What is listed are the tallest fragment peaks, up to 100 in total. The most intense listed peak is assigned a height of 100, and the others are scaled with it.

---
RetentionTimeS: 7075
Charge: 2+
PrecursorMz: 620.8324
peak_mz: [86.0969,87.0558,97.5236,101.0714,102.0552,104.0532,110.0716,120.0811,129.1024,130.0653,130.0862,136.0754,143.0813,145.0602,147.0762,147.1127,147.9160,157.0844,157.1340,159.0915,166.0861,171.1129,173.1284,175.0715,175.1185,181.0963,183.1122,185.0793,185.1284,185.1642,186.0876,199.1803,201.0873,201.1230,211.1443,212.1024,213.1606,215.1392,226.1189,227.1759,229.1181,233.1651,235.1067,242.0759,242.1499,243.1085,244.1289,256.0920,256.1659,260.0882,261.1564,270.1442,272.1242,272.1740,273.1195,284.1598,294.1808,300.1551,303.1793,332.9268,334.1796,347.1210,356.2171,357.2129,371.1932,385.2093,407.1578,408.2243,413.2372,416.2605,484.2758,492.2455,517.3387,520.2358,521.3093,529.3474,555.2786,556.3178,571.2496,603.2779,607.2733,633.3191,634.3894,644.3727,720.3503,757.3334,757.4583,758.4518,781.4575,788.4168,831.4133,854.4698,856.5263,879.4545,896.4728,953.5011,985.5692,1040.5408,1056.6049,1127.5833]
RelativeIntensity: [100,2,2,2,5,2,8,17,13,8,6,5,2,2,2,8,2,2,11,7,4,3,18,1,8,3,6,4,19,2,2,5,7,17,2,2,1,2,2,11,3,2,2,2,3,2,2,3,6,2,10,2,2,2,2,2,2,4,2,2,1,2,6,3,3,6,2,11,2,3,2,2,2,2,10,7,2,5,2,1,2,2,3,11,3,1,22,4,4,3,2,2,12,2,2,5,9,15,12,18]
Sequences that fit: {"ISSGDFLLFNK": 0.99}
Modifications: none
Molecular formula: C58H89N13O17
Monoisotopic mass: 1239.6499 Da
Precursor mass error: +0.2 ppm
Backbone bonds with an ion: 10 of 10
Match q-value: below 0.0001
Neutral mass: 1239.650 Da
Stretches of unproven order: none
What each peak is: imm(L/I) (86.10); imm(N) (87.06); imm(F) (120.08); y(1)-H2O (129.10); y(1)-NH3 (130.09); internal-SG (145.06); internal-SS-CO (147.08); y(1) (147.11); a(2) (173.13); internal-SS (175.07); b(2)-H2O (183.11); internal-LL-CO (199.18); b(2) (201.12); internal-LL (227.18); internal-SGD-H2O (242.08); y(2)-NH3 (244.13); internal-SGD (260.09); y(2) (261.16); b(3)-H2O (270.14); internal-SSGD (347.12); internal-SGDF (407.16); y(3) (408.22); y(4) (521.31); y(10)-H2O^2+ (555.28); b(6) (607.27); y(5) (634.39); b(7) (720.35); y(6) (781.46); y(7)-NH3 (879.45); y(7) (896.47); y(8) (953.50); y(9) (1040.54); y(10) (1127.58)
Further peaks fit a co-eluting peptide: LAAEVLDIIQR [z=2] - y(1) (175.12); b(2) (185.13); b(3) (256.17); y(2) (303.18); b(4) (385.21); y(3) (416.26); b(5) (484.28); y(4) (529.35); y(5) (644.37); y(6) (757.46); y(7) (856.53); y(8) (985.57); y(9) (1056.60)

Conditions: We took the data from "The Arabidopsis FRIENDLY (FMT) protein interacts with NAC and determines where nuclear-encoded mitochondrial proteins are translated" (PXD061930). The sample originates from Arabidopsis thaliana. Sample conditions: material: seedlings; time: 8 days growth, 6 h biotin labelling; medium: liquid medium; extract: streptavidin-purified biotinylated proteins, on-bead trypsin digest. Proteolysis was carried out with trypsin. What were the spectra measured on? Q Exactive Plus.